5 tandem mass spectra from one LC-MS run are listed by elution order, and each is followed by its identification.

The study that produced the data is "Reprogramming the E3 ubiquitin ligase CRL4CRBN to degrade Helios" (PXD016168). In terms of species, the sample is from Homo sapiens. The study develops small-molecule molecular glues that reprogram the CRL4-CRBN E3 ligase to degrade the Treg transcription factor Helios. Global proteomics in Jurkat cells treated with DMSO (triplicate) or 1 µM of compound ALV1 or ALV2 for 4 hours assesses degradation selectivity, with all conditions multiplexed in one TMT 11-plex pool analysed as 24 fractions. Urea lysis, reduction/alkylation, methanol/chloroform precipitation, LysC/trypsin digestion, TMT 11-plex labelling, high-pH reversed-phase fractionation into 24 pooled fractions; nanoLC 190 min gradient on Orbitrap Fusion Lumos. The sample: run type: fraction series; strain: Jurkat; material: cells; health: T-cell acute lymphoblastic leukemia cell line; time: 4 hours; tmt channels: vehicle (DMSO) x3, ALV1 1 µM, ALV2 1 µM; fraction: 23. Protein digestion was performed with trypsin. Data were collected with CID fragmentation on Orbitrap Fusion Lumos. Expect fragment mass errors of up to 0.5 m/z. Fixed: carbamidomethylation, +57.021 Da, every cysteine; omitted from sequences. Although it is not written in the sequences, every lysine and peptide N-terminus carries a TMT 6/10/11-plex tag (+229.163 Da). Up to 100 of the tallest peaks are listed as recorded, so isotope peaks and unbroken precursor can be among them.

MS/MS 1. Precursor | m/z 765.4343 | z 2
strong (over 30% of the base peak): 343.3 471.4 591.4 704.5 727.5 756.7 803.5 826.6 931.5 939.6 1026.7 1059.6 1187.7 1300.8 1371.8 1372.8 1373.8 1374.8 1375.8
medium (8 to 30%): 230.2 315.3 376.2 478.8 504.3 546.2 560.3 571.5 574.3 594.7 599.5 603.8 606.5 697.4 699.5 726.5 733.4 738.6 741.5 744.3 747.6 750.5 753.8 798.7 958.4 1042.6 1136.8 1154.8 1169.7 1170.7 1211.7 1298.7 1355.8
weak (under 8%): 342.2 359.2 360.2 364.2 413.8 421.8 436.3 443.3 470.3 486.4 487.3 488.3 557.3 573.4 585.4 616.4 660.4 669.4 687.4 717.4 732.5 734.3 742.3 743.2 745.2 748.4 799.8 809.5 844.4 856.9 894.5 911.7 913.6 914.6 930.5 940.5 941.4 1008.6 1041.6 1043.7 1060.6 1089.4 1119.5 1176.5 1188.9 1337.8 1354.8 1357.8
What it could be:
#1 LQQQVLSQGSGR (secure, 99%)
Modified residues: only the fixed ones
Intensity explained: 65%
Bonds covered: 11 of 11
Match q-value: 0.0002
Protein match: Homeobox protein SIX6 (SIX6, O95475)
Protein's organism: Homo sapiens
Explained peaks: 315.3 a1; 343.3 b1; 359.2 y4-NH3; 376.2 y4; 443.3 a2; 471.4 b2; 486.4 y5-H2O; 487.3 y5-NH3; 504.3 y5; 571.5 a3; 573.4 y6-H2O; 574.3 y6-NH3; 591.4 y6; 594.7 y11²⁺; 599.5 b3; 687.4 y7-NH3; 699.5 a4; 704.5 y7; 727.5 b4; 756.7 p-H2O²⁺; 798.7 a5; 803.5 y8; 809.5 b5-NH3; 826.6 b5; 913.6 y9-H2O; 914.6 y9-NH3; 931.5 y9; 939.6 b6; 940.5 b6 iso1; 1008.6 b7-H2O; 1026.7 b7; 1041.6 y10-H2O; 1042.6 y10-NH3; 1043.7 y10-NH3 iso1; 1059.6 y10; 1060.6 y10 iso1; 1136.8 b8-H2O; 1154.8 b8; 1169.7 y11-H2O; 1170.7 y11-NH3; 1187.7 y11; 1188.9 y11 iso1; 1211.7 b9; 1298.7 b10; 1337.8 b11-H2O; 1355.8 b11

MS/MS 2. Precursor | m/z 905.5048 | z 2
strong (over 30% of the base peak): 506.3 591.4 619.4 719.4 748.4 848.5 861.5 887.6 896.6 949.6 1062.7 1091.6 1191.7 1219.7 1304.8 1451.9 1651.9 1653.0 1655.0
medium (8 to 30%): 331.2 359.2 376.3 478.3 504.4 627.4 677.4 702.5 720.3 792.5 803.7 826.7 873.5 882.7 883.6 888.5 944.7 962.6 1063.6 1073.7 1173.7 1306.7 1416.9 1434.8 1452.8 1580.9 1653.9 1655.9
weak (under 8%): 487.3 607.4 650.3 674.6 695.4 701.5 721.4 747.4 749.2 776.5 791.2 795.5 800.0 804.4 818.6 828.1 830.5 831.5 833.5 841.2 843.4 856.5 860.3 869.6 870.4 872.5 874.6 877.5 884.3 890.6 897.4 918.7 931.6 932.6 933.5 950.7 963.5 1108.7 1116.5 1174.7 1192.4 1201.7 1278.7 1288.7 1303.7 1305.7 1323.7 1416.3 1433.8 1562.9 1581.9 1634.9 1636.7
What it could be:
#1 EFLELTEQSQK (secure, 99%)
Modified residues: only the fixed ones
Intensity explained: 69%
Bonds covered: 10 of 10
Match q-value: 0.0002
Protein match: A-kinase anchor protein 9 (AKAP9, Q99996)
Protein's organism: Homo sapiens
Explained peaks: 331.2 a1; 359.2 b1; 376.3 y1; 478.3 a2; 487.3 y2-NH3; 504.4 y2; 506.3 b2; 591.4 y3 or a3; 619.4 b3; 701.5 y4-H2O; 702.5 y4-NH3; 719.4 y4; 720.3 y4 iso1; 748.4 b4; 749.2 b4 iso1; 830.5 y5-H2O; 833.5 a5; 848.5 y5; 861.5 b5; 896.6 p-H2O²⁺; 931.6 y6-H2O; 932.6 y6-NH3; 944.7 b6-H2O; 949.6 y6; 950.7 y6 iso1; 962.6 b6; 963.5 b6 iso1; 1062.7 y7; 1063.6 y7 iso1; 1073.7 b7-H2O; 1091.6 b7; 1173.7 y8-H2O; 1191.7 y8; 1201.7 b8-H2O; 1219.7 b8; 1288.7 b9-H2O; 1304.8 y9; 1305.7 y9 iso1; 1306.7 b9; 1416.9 b10-H2O; 1433.8 y10-H2O; 1434.8 b10; 1451.9 y10; 1452.8 y10 iso1

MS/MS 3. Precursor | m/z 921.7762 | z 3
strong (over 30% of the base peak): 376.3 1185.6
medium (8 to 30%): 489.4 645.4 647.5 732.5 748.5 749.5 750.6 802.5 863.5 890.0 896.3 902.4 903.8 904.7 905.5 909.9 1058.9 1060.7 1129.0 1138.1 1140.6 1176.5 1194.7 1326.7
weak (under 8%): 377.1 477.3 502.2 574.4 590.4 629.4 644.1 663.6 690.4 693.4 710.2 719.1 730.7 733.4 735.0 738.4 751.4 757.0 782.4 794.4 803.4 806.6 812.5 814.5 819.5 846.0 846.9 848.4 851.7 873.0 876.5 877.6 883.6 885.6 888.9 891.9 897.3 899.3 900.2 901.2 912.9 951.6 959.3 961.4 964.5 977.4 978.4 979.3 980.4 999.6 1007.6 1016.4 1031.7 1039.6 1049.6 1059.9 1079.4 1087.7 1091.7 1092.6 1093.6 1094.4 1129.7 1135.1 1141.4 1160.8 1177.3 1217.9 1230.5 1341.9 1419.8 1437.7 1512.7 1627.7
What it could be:
#1 ASWASSTGYWGEDSEGDTGTIK (secure, 99%)
Modified residues: only the fixed ones
Intensity explained: 53%
Bonds covered: 16 of 21
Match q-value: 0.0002
Protein match: Rap guanine nucleotide exchange factor 2 (RAPGEF2, Q9Y4G8)
Protein's organism: Homo sapiens
Explained peaks: 376.3 y1; 377.1 y1 iso1; 489.4 y2; 574.4 b3; 590.4 y3; 629.4 y4-H2O; 645.4 b4; 647.5 y4; 732.5 b5; 733.4 b5 iso1; 748.5 y5; 757.0 b12²⁺; 812.5 y13²⁺; 814.5 b13²⁺; 819.5 b6; 863.5 y6; 902.4 b7-H2O or y7-H2O; 977.4 b8; 978.4 b8 iso1; 1049.6 y8; 1058.9 b18²⁺; 1129.0 b20-H2O²⁺; 1138.1 b20²⁺; 1140.6 b9; 1141.4 b9 iso1; 1185.6 b21-H2O²⁺; 1194.7 b21²⁺; 1326.7 b10; 1437.7 y12; 1512.7 b12; 1627.7 b13

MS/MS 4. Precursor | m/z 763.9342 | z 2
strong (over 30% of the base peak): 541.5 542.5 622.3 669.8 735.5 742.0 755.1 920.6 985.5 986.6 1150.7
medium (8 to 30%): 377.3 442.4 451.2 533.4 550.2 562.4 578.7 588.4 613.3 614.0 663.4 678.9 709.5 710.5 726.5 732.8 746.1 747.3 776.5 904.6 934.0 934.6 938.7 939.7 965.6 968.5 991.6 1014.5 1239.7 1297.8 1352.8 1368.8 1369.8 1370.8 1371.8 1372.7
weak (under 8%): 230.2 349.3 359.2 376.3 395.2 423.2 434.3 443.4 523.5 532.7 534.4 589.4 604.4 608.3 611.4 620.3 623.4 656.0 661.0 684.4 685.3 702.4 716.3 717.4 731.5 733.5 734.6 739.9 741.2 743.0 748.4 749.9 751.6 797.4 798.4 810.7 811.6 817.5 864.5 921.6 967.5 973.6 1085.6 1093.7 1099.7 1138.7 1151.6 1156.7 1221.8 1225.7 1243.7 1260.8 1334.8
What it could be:
#1 FGQTIQSFTLR (probable, 90%)
Modified residues: only the fixed ones
Intensity explained: 19%
Bonds covered: 10 of 10
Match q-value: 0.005
Protein match: Neuroepithelial cell-transforming gene 1 protein (NET1, Q7Z628)
Protein's organism: Homo sapiens
Explained peaks: 349.3 a1; 376.3 y6²⁺; 377.3 b1; 434.3 b2; 562.4 b3; 663.4 b4; 733.5 y6-H2O; 751.6 y6; 755.1 p-H2O²⁺; 776.5 b5; 864.5 y7; 904.6 b6; 965.6 y8; 973.6 b7-H2O; 991.6 b7; 1093.7 y9; 1138.7 b8; 1150.7 y10; 1151.6 y10 iso1; 1221.8 b9-H2O; 1239.7 b9; 1334.8 b10-H2O; 1352.8 b10

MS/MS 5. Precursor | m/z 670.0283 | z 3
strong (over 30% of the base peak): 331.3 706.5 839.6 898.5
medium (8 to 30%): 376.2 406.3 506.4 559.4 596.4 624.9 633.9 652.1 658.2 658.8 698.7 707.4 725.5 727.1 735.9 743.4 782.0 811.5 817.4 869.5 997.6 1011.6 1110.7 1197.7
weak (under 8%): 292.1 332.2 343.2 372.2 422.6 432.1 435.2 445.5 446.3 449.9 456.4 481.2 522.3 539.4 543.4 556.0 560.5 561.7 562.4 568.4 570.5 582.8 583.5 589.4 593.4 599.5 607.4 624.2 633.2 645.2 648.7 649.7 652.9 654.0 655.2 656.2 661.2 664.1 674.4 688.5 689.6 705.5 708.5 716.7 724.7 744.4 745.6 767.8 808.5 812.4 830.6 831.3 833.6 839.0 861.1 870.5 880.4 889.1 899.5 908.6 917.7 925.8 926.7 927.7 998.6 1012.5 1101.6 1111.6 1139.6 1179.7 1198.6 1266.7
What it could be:
#1 IYTVYQLSHDIDVGR (secure, 99%)
Modified residues: only the fixed ones
Intensity explained: 59%
Bonds covered: 12 of 14
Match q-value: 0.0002
Protein match: tRNA (32-2'-O)-methyltransferase regulator THADA (THADA, Q6YHU6)
Protein's organism: Homo sapiens
Explained peaks: 331.3 y3; 343.2 b1; 406.3 y7²⁺; 446.3 y4; 449.9 y8²⁺; 506.4 b2 or y9²⁺; 559.4 y5; 560.5 y5 iso1; 589.4 b3-H2O; 607.4 b3; 652.1 y11²⁺; 658.8 b9-H2O²⁺; 674.4 y6; 688.5 b4-H2O; 689.6 b4-H2O iso1; 706.5 b4; 707.4 b4 iso1; 725.5 b10²⁺; 782.0 b11²⁺; 811.5 y7; 812.4 y7 iso1; 833.6 y14²⁺; 839.6 b12²⁺; 869.5 b5; 870.5 b5 iso1; 889.1 b13²⁺; 898.5 y8; 899.5 y8 iso1; 997.6 b6; 998.6 b6 iso1; 1011.6 y9; 1012.5 y9 iso1; 1110.7 b7; 1111.6 b7 iso1; 1139.6 y10; 1197.7 b8; 1198.6 b8 iso1